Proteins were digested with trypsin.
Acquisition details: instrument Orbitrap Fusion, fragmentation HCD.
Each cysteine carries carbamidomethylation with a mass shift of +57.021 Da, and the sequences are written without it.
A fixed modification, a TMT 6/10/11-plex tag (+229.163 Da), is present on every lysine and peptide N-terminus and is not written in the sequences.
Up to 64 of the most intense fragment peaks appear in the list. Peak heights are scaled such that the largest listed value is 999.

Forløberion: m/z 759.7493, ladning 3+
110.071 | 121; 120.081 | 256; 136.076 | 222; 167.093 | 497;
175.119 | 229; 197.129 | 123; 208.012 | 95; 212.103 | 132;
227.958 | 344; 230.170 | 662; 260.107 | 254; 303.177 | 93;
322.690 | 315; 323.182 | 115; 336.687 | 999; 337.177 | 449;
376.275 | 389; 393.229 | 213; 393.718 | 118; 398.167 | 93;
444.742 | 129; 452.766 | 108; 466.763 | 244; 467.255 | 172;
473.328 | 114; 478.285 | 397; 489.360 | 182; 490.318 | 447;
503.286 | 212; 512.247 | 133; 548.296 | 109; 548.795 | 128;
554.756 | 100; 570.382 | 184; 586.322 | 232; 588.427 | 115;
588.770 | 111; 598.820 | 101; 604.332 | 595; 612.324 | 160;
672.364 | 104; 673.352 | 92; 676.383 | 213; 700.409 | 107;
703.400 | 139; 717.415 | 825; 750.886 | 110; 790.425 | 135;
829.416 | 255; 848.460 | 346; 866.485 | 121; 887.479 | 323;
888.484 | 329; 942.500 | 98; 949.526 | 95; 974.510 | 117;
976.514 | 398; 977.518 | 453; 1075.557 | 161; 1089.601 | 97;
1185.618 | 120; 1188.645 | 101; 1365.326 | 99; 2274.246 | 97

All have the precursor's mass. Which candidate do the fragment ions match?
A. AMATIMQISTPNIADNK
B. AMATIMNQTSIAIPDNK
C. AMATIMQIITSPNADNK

Result: C, AMATIMQIITSPNADNK.

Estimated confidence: very strong
Peaks accounted for:
376.275	y_1 +K
490.318	y_2 +N
303.177	y_3++ +D
676.383	y_4 +A
790.425	y_5 +N
887.479	y_6 +P
974.510	y_7 +S
1075.557	y_8 +T
1188.645	y_9 +I
503.286	b_3 +AMA
604.332	b_4 +T
717.415	b_5 +I
848.460	b_6 +M
976.514	b_7 +Q
1089.601	b_8 +I
586.322	b_4-H2O
398.167	int PNAD
230.170	tag ion
888.484	y_6 isotope
977.518	b_7 isotope